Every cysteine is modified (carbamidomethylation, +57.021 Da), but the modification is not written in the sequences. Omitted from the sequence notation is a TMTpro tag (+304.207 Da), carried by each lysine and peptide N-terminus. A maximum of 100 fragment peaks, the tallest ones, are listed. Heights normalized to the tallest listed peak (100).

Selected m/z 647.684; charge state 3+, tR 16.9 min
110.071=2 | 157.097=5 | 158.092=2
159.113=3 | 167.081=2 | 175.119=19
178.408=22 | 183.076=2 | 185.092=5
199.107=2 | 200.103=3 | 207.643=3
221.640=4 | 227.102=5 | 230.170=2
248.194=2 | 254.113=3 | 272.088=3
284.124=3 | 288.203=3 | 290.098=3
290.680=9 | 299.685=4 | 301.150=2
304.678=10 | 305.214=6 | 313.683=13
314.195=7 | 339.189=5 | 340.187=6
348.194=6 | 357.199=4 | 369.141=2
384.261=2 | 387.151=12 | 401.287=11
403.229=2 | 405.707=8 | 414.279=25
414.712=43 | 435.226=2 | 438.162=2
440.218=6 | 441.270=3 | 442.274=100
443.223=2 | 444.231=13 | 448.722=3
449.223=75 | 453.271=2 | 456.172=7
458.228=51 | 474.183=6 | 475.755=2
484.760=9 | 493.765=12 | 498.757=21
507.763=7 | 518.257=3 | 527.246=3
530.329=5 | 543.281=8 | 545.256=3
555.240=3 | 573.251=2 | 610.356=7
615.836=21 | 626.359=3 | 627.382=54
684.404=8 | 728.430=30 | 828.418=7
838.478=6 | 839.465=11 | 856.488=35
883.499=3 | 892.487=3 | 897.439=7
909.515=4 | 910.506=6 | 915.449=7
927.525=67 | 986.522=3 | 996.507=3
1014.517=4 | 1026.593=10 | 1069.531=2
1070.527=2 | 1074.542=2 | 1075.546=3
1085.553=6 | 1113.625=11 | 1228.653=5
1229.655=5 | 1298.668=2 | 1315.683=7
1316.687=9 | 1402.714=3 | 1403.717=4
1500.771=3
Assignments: {"175.12": "y1 +R", "288.20": "y2 +L", "401.29": "y3 +L", "530.33": "y4 +E", "627.38": "y5 +P", "314.20": "y5^2", "728.43": "y6 +T", "856.49": "y7 +Q", "927.53": "y8 +A", "1026.59": "y9 +V", "1113.63": "y10 +S", "1228.65": "y11 +D", "1315.68": "y12 +S", "1402.71": "y13 +S", "442.27": "b1 +H", "221.64": "b1^2", "626.36": "b3 +PS", "313.68": "b3^2", "357.20": "b4^2 +S", "828.42": "b5 +D", "414.71": "b5^2", "915.45": "b6 +S", "458.23": "b6^2", "1014.52": "b7 +V", "507.76": "b7^2", "1085.55": "b8 +A", "543.28": "b8^2", "158.09": "y1-17", "384.26": "y3-17", "610.36": "y5-17", "838.48": "y7-18", "839.47": "y7-17", "909.52": "y8-18", "910.51": "y8-17", "1298.67": "y12-17", "304.68": "b3-18^2", "348.19": "b4-18^2", "405.71": "b5-18^2", "897.44": "b6-18", "449.22": "b6-18^2", "996.51": "b7-18", "498.76": "b7-18^2", "414.28": "a1", "986.52": "a7", "157.10": "internal-PS-28", "167.08": "internal-PS-18", "185.09": "internal-PS", "199.11": "internal-TP", "200.10": "internal-AQ", "227.10": "internal-PE", "272.09": "internal-SSD-18", "290.10": "internal-SSD", "301.15": "internal-AQT", "340.19": "internal-PEL", "387.15": "internal-PSSD", "453.27": "internal-PELL", "474.18": "internal-PSSDS", "573.25": "internal-PSSDSV", "110.07": "imm. H", "305.21": "intact tag", "1229.66": "y11 M+1", "1316.69": "y12 M+1", "1403.72": "y13 M+1"}
Possible peptides:
  HPSSDSVAQTPELLR (prob. 0.99)
PTMs: only the fixed ones; Formula: C77[13C]7H138N22[15N]2O28; Explained intensity: 82%; Cleavages seen: 14 of 14; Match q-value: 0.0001; Protein match: MAP kinase-activating death domain protein (MADD, Q8WXG6); Taxon: Homo sapiens; Observed mass: 1940.030 Da

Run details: Biological source: Homo sapiens. The protein sample was treated with trypsin for digestion. MS/MS on Orbitrap Fusion Lumos, fragmentation by HCD.